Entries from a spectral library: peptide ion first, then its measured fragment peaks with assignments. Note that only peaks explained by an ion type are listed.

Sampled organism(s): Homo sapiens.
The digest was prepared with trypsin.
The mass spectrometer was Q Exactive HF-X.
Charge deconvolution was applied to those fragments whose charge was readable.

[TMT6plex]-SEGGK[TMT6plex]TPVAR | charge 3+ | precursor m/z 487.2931
[
(112.087 0.026) [immonium R-NH3]
(158.093 0.056) [y1-NH3]
(175.119 0.332) [y1]
(229.130 0.027) [y2-NH3]
(230.171 0.181) [whole tag]
(246.157 0.015) [y2]
(289.207 0.013) [a1]
(317.203 0.024) [b1]
(328.198 0.014) [y3-NH3]
(425.251 0.020) [y4-NH3]
(442.278 0.046) [y4]
(446.247 0.030) [b2]
(889.550 0.025) [a5]
(917.547 0.106) [b5]
(990.600 0.070) [a6]
(1000.583 0.032) [b6-H2O]
(1014.627 0.065) [y8]
(1018.595 0.206) [b6]
(1143.670 0.025) [y9]
(1186.723 0.127) [a8]
(1214.719 0.118) [b8]
(1459.865 1.000) [p]
]
Probability correct: 99%

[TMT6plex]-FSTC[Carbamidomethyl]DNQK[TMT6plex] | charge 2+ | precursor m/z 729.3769
[
(101.071 0.011) [immonium Q]
(120.081 0.019) [immonium F]
(133.043 0.011) [immonium C(cam)]
(230.171 1.000) [whole tag]
(349.244 0.152) [a1]
(376.276 0.187) [y1]
(377.239 0.217) [b1]
(436.277 0.040) [a2]
(464.272 0.109) [b2]
(486.325 0.011) [y2-H2O]
(487.309 0.017) [y2-NH3]
(504.335 0.080) [y2]
(537.324 0.030) [a3]
(547.308 0.016) [b3-H2O]
(565.319 0.048) [b3]
(601.353 0.024) [y3-NH3]
(618.379 0.254) [y3]
(697.356 0.025) [a4]
(720.373 0.030) [p-H2O++]
(725.351 0.030) [b4]
(733.405 0.052) [y4]
(840.378 0.276) [b5]
(893.436 0.053) [y5]
(954.421 0.084) [b6]
(994.485 0.051) [y6]
(1064.491 0.015) [y7-NH3]
(1081.517 0.105) [y7]
(1457.749 0.968) [p]
]
Probability correct: 99%

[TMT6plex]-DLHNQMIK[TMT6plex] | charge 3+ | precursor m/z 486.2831
[
(101.071 0.199) [immonium Q]
(104.053 0.182) [immonium M]
(110.072 1.000) [immonium H]
(230.171 0.914) [whole tag]
(376.277 0.596) [y1]
(458.282 0.266) [b2]
(489.361 0.136) [y2]
(567.348 0.173) [a3]
(595.340 0.243) [b3]
(709.385 0.180) [b4]
]
Probability correct: 98%

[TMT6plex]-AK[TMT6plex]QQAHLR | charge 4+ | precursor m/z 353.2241
[
(101.071 0.214) [immonium Q]
(110.072 0.643) [immonium H]
(112.087 0.035) [immonium R-NH3]
(158.093 0.081) [y1-NH3]
(175.119 0.528) [y1]
(181.109 0.028) [int(AH-CO)]
(209.104 0.121) [int(AH)]
(213.135 0.224) [y3++]
(223.156 0.095) [int(HL-CO)]
(230.171 0.451) [whole tag]
(248.654 0.034) [y4++]
(251.151 0.133) [int(HL)]
(271.177 0.094) [y2-NH3]
(273.213 0.043) [a1]
(288.204 0.580) [y2]
(301.208 0.112) [b1]
(408.236 0.073) [y3-NH3]
(425.263 0.412) [y3]
(496.300 0.234) [y4]
(607.331 0.077) [y5-NH3]
(624.359 0.059) [y5]
(630.472 0.492) [a2]
(658.467 1.000) [b2]
(758.531 0.546) [a3]
(786.526 0.865) [b3]
(886.590 0.429) [a4]
(897.557 0.051) [b4-NH3]
(914.584 0.432) [b4]
(957.627 0.098) [a5]
(968.595 0.038) [b5-NH3]
(985.622 0.073) [b5]
(1092.651 0.023) [y7-NH3]
(1409.877 0.106) [p]
]
Probability correct: 99%